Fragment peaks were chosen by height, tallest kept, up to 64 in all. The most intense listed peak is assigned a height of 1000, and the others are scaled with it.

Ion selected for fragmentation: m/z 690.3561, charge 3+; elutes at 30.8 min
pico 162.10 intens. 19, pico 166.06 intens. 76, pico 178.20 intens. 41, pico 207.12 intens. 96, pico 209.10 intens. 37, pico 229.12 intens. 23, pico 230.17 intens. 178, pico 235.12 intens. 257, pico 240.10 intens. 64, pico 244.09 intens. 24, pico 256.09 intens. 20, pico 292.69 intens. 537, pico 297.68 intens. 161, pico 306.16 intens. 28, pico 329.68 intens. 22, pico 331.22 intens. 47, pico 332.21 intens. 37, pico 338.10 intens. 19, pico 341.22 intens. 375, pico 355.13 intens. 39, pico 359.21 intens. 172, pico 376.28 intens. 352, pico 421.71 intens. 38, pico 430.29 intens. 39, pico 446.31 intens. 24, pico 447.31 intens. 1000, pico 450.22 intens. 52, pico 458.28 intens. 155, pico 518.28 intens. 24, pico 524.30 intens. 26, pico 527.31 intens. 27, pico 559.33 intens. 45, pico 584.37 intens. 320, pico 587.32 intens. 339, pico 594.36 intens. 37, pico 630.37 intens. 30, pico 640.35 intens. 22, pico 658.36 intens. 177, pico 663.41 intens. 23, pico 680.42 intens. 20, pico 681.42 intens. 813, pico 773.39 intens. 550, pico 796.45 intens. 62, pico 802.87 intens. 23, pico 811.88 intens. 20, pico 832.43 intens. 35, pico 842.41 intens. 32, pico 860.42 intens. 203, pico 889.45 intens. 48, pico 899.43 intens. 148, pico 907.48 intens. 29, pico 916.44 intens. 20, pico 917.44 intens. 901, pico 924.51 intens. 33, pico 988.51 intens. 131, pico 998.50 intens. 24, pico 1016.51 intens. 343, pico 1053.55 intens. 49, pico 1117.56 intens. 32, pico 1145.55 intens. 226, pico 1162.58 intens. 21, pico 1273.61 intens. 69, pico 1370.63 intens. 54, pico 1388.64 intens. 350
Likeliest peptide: [TMT6plex]-EVEADSGVEQDPHAK[TMT6plex]
How sure: 99%
Mods: a TMT 6/10/11-plex tag on the N-terminus and a TMT 6/10/11-plex tag on K15
Formula: C82[13C]8H143N21[15N]2O32
Monoisotopic mass: 2068.0479 Da
Precursor error: -0.7 ppm
Intensity explained: 92%
Taxon: Mus musculus
Residues the ladder does not order: none
Explained peaks: y1 at 376.28 | y2 at 447.31 | y3 at 584.37 | y3++ at 292.69 | y4 at 681.42 | y4++ at 341.22 | y5 at 796.45 | y6 at 924.51 | y7 at 1053.55 | b1 at 359.21 | b2 at 458.28 | b3 at 587.32 | b4 at 658.36 | b5 at 773.39 | b6 at 860.42 | b7 at 917.44 | b8 at 1016.51 | b9 at 1145.55 | b10 at 1273.61 | b11 at 1388.64 | b13++ at 811.88 | y4-H2O at 663.41 | y6-NH3 at 907.48 | y7-H2O++ at 518.28 | b4-H2O at 640.35 | b6-H2O at 842.41 | b7-H2O at 899.43 | b8-H2O at 998.50 | b11-H2O at 1370.63 | b13-H2O++ at 802.87 | a1 at 331.22 | a2 at 430.29 | a3 at 559.33 | a4 at 630.37 | a6 at 832.43 | a7 at 889.45 | a8 at 988.51 | a9 at 1117.56 | internal PH-CO at 207.12 | internal HA at 209.10 | internal VE at 229.12 | internal PH at 235.12 | internal QD at 244.09 | internal PHA at 306.16 | cleaved tag at 230.17

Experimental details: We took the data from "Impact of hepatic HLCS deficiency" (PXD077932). Organism of origin: Mus musculus. Sample details: run type: fraction series; material: liver; genotype: Hlcs floxed; time: 24 h fasted; tmt mix: eGFP-injected control and iCre-injected Hlcs liver knockout; fraction: 3. Proteolytic enzyme: trypsin. Mass spectrometer: Orbitrap Fusion Lumos. Fragmentation method: HCD.